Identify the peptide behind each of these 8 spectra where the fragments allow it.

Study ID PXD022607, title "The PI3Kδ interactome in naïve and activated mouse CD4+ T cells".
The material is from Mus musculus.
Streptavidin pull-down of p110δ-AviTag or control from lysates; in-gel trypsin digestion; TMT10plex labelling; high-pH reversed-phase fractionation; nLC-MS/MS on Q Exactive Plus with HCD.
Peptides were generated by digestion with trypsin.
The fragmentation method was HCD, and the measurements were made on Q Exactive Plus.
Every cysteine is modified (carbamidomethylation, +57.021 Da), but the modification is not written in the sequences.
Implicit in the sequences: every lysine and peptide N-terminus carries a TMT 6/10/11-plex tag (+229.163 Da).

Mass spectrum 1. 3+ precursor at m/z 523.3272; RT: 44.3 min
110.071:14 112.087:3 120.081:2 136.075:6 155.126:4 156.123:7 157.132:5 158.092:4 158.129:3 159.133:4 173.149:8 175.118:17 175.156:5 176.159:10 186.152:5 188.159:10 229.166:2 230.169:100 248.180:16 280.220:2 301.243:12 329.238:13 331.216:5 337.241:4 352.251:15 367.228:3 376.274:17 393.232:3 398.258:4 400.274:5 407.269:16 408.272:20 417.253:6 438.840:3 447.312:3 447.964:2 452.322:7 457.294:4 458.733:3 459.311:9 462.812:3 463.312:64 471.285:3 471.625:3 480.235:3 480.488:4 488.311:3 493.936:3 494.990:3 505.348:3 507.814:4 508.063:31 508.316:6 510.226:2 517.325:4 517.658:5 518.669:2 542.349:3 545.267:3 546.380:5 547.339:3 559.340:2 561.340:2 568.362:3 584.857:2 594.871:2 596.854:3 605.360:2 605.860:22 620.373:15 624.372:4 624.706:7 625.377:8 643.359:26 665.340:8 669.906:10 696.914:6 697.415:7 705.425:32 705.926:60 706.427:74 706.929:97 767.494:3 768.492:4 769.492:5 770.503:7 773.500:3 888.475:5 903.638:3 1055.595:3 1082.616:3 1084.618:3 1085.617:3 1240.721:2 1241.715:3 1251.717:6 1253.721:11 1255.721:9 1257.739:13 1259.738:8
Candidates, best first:
- VAAGDKVAK with a sodium ion in place of a proton (+21.982 Da) (unlocalised) (0.40)
Fragment matches: 230.169: cleaved tag | 301.243: a1 | 329.238: b1 | 376.274: y1 | 400.274: b2 | 447.312: y2 | 452.322: y4++ | 517.325: prec-H2O+++ | 517.658: prec-NH3+++ | 546.380: y3 | 561.340: b7++ | 584.857: y7++ | 596.854: b8++ | 620.373: y8++ | 665.340: b5 | 903.638: y4

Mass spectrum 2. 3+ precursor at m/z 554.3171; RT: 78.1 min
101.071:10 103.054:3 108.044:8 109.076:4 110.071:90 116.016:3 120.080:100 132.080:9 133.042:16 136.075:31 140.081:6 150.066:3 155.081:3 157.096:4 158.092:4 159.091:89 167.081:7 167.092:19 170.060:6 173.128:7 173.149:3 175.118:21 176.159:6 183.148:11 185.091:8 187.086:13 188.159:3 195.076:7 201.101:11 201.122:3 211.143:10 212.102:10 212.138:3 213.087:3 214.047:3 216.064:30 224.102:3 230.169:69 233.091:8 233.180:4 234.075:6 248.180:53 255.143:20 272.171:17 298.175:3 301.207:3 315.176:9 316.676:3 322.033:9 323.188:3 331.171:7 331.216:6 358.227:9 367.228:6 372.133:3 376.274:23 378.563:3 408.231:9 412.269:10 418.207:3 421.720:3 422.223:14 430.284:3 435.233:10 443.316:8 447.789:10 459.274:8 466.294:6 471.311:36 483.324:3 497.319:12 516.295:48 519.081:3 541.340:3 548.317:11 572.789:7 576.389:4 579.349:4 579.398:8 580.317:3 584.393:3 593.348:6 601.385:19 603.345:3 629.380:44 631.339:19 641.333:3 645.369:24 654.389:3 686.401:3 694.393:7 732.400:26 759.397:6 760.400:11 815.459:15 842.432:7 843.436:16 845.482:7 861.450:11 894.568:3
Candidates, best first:
- TQGIWLSPLYPR picked at isotope +1 (0.99)
Bond coverage: 11 of 11
Source protein: Tyrosyl-DNA phosphodiesterase 1 (Tdp1, Q8BJ37)
Fragment matches: 101.071: immonium Q | 136.075: immonium Y | 158.092: y1-NH3 | 159.091: immonium W | 175.118: y1 | 230.169: cleaved tag | 255.143: y2-NH3 | 272.171: y2 | 298.175: int LSP | 323.188: y5++ | 331.216: b1 | 418.207: y3-NH3 | 435.233: y3 | 459.274: b2 | 516.295: b3 | 548.317: y4 | 601.385: a4 | 629.380: b4 | 645.369: y5 | 732.400: y6 | 815.459: b5 | 845.482: y7

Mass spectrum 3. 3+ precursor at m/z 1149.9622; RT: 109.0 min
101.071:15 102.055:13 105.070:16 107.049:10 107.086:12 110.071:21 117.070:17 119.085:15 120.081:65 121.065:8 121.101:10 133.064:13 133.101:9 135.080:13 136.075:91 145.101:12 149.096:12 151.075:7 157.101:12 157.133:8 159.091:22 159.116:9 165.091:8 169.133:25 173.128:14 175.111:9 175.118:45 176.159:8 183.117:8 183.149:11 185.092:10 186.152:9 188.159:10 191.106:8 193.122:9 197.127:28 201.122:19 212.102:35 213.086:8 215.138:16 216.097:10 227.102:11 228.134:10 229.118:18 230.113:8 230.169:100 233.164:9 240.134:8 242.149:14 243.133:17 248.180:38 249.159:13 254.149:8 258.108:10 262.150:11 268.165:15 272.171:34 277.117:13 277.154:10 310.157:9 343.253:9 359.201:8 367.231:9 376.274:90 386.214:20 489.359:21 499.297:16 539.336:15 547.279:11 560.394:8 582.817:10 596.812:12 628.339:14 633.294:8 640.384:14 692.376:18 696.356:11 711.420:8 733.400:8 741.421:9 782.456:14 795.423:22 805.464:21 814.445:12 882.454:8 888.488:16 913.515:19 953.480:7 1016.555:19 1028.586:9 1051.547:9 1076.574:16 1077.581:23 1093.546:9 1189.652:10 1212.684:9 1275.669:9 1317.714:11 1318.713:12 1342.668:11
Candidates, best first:
- LDELGGVYLQFEEGLELTALFVAATYK (0.90)
Bond coverage: 12 of 26
Source protein: Dolichyl-diphosphooligosaccharide--protein glycosyltransferase subunit 2 (Rpn2, Q9DBG6)
Fragment matches: 101.071: immonium Q | 102.055: immonium E | 120.081: immonium F | 136.075: immonium Y | 228.134: int LGG | 230.169: cleaved tag | 242.149: int VAA | 343.253: b1 | 376.274: y1 | 539.336: y2 | 640.384: y3 | 711.420: y4 | 782.456: y5 | 814.445: b6 | 913.515: b7 | 1028.586: y7 | 1076.574: b8 | 1189.652: b9 | 1317.714: b10 | 1318.713: b10 M+1

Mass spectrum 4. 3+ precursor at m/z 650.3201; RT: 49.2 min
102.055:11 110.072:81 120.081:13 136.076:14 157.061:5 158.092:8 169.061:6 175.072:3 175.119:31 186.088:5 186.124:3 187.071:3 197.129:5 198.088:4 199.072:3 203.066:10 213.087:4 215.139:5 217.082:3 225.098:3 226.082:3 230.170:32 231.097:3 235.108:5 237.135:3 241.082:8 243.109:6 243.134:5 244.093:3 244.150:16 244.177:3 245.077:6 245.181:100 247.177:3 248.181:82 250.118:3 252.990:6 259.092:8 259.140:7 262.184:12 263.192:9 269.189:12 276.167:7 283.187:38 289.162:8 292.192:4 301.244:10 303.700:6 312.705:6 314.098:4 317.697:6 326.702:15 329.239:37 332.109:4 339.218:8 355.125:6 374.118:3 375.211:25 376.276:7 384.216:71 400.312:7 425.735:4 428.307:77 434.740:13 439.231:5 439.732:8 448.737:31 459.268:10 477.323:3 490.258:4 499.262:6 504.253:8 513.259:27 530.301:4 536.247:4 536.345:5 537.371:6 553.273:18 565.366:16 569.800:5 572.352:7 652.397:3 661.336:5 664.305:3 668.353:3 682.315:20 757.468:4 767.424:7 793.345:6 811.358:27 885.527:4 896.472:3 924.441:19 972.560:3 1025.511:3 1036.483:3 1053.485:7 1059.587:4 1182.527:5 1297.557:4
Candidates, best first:
- VVHSDEELEENYTR (0.75)
Fragment matches: 102.055: immonium E | 110.072: immonium H | 136.076: immonium Y | 158.092: y1-NH3 | 175.072: int SD-CO | 175.119: y1 | 203.066: int SD | 215.139: int EL-CO | 217.082: int DE-CO | 225.098: int HS | 226.082: int EN-H2O | 230.170: cleaved tag | 231.097: int EE-CO | 237.135: int VH | 241.082: int EE-H2O | 243.134: int EL | 244.093: int EN | 245.077: int DE | 259.092: int EE | 259.140: y2-NH3 | 276.167: y2 | 283.187: b3++ | 301.244: a1 | 314.098: int SDE-H2O | 317.697: b4-H2O++ | 326.702: b4++ | 329.239: b1 | 332.109: int SDE | 374.118: int DEE | 375.211: b5-H2O++ | 384.216: b5++ | 400.312: a2 | 428.307: b2 | 439.231: y3 | 439.732: b6-H2O++ | 448.737: b6++ | 504.253: b7-H2O++ | 513.259: b7++ | 536.247: y4-NH3 | 537.371: a3 | 553.273: y4 | 565.366: b3 | 569.800: b8++ | 652.397: b4 | 664.305: y5-H2O | 682.315: y5 | 767.424: b5 | 793.345: y6-H2O | 811.358: y6 | 896.472: b6 | 924.441: y7 | 1025.511: b7 | 1053.485: y8 | 1182.527: y9 | 1297.557: y10

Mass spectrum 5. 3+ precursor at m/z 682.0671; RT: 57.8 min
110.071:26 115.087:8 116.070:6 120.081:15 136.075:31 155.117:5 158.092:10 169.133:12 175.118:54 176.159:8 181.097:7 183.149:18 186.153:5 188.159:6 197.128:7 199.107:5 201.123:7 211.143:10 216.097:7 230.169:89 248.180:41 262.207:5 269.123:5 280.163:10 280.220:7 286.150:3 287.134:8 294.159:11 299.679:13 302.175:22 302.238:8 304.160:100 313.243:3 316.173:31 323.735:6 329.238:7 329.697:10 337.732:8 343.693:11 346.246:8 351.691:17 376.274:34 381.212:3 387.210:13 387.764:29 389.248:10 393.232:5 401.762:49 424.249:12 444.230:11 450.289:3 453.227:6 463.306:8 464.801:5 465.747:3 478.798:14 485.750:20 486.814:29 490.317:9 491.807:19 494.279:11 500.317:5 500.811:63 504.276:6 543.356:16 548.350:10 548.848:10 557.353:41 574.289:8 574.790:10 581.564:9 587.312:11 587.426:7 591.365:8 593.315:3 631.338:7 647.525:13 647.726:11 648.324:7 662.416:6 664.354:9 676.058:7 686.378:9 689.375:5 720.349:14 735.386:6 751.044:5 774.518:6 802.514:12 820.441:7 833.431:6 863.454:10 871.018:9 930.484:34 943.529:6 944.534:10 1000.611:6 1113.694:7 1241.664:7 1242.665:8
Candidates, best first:
- KSQPTLPISTIDER picked at isotope +1 (0.99)
Bond coverage: 10 of 13
Source protein: Lymphocyte-specific protein 1 (Lsp1, P19973)
Fragment matches: 158.092: y1-NH3 | 175.118: y1 | 230.169: cleaved tag | 286.150: y2-H2O | 287.134: y2-NH3 | 304.160: y2 | 337.732: b2++ | 401.762: b3++ | 450.289: b4++ | 465.747: y8++ | 491.807: b5-H2O++ | 500.811: b5++ | 548.350: b6-H2O++ | 548.848: b6-H2O++ M+1 | 557.353: b6++ | 587.426: b1 | 662.416: b8++ | 676.058: prec-NH3+++ | 720.349: y6 | 774.518: a3 | 802.514: b3 | 833.431: y7 | 930.484: y8 | 1000.611: b5 | 1113.694: b6 | 1241.664: y11 | 1242.665: y11 M+1

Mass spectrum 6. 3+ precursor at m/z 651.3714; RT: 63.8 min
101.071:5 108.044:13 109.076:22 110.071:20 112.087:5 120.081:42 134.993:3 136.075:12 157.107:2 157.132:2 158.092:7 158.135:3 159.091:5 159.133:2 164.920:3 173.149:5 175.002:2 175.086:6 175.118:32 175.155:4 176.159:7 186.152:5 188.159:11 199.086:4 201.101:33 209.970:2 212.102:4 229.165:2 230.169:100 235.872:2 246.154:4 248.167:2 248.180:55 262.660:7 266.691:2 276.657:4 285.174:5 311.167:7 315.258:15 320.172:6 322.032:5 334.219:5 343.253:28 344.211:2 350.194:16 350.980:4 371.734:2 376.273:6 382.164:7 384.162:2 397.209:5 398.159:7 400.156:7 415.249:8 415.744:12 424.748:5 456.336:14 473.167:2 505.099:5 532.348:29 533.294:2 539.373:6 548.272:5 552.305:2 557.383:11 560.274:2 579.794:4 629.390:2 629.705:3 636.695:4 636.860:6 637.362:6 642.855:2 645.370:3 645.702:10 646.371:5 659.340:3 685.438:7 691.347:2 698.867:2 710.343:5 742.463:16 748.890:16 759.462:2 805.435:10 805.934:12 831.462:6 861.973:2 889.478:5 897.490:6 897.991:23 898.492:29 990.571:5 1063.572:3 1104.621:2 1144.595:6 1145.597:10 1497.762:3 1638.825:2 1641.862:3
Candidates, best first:
- LLTQGFTNW[Oxidation]NKR (0.75)
Fragment matches: 101.071: immonium Q | 112.087: immonium R-NH3 | 120.081: immonium F | 157.107: y1-H2O | 158.092: y1-NH3 | 159.091: immonium W | 175.118: y1 | 230.169: cleaved tag | 266.691: y2++ | 315.258: a1 | 343.253: b1 | 424.748: y4++ | 456.336: b2 | 539.373: b3-H2O | 557.383: b3 | 629.390: y3-NH3 | 645.370: prec-H2O+++ | 645.702: prec-NH3+++ | 685.438: b4 | 742.463: b5 | 748.890: y10++ | 805.435: y11++ | 805.934: y11++ M+1 | 831.462: y4-NH3 | 990.571: b7 | 1063.572: y6 | 1104.621: b8

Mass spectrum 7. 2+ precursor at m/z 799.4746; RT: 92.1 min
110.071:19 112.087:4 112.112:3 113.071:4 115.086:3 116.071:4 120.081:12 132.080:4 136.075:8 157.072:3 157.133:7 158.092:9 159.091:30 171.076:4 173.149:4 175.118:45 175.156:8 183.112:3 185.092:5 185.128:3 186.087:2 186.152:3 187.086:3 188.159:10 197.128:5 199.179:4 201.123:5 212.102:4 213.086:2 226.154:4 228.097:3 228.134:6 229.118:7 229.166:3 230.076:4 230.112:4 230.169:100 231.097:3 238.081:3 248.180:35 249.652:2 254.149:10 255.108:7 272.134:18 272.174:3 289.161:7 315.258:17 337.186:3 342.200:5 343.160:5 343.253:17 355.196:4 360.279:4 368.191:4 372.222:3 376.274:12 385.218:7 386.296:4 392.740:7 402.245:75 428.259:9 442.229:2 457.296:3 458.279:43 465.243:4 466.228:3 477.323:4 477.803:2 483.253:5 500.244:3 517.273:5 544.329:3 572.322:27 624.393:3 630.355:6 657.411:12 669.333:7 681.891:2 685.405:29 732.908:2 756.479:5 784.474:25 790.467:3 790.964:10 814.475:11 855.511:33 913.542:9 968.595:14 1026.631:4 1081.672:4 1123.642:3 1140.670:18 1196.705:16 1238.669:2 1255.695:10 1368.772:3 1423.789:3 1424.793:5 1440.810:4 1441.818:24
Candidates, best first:
- LDNLVAILDINR (0.75)
Fragment matches: 112.087: immonium R-NH3 | 157.133: int AI-CO | 158.092: y1-NH3 | 175.118: y1 | 185.128: int AI | 201.123: int LD-CO | 228.134: int NL | 229.118: int LD | 230.076: int DN | 230.169: cleaved tag | 272.134: y2-NH3 | 289.161: y2 | 315.258: a1 | 342.200: int ILD | 343.160: int DNL | 343.253: b1 | 372.222: y6++ | 385.218: y3-NH3 | 402.245: y3 | 442.229: int DNLV | 458.279: b2 | 500.244: y4-NH3 | 517.273: y4 | 544.329: a3 | 572.322: b3 | 630.355: y5 | 657.411: a4 | 685.405: b4 | 756.479: a5 | 784.474: b5 | 790.467: prec-H2O++ | 790.964: prec-NH3++ | 814.475: y7 | 855.511: b6 | 913.542: y8 | 968.595: b7 | 1026.631: y9 | 1081.672: b8 | 1123.642: y10-NH3 | 1140.670: y10 | 1196.705: b9 | 1238.669: y11-NH3 | 1255.695: y11

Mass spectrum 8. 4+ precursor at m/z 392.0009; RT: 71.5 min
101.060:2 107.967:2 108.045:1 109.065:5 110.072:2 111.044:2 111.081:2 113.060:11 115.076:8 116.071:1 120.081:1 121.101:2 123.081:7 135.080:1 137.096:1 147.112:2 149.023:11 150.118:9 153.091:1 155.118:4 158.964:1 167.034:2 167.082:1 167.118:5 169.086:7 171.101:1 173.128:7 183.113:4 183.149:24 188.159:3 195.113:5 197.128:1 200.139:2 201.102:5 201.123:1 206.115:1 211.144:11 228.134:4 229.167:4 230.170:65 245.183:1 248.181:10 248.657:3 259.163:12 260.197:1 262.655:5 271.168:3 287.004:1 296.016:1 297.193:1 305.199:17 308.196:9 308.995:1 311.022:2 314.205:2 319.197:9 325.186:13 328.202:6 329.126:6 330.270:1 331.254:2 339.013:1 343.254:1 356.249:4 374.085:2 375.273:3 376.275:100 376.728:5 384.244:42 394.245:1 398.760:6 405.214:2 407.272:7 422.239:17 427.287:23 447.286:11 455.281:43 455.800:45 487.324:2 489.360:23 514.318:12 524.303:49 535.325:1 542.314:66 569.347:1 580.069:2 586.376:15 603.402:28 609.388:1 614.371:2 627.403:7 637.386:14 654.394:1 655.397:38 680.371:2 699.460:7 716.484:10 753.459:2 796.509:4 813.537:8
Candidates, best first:
- PGASLPPLNLK (0.99)
Bond coverage: 9 of 10
Fragment matches: 167.118: int PP-CO | 173.128: int SL-CO | 183.113: int SL-H2O | 183.149: int LP-CO | 195.113: int PP | 200.139: int LN-CO | 201.123: int SL | 211.144: int LP | 228.134: int LN | 230.170: cleaved tag | 245.183: y2++ | 308.196: int LPP | 325.186: int PLN | 356.249: a2 | 376.275: y1 | 384.244: b2 | 398.760: y5-NH3++ | 407.272: y5++ | 422.239: int PPLN | 427.287: a3 | 447.286: y6-NH3++ | 455.281: b3 | 455.800: y6++ | 489.360: y2 | 514.318: a4 | 524.303: b4-H2O | 535.325: int PPLNL | 542.314: b4 | 586.376: y3-NH3 | 603.402: y3 | 627.403: a5 | 637.386: b5-H2O | 655.397: b5 | 699.460: y4-NH3 | 716.484: y4 | 796.509: y5-NH3 | 813.537: y5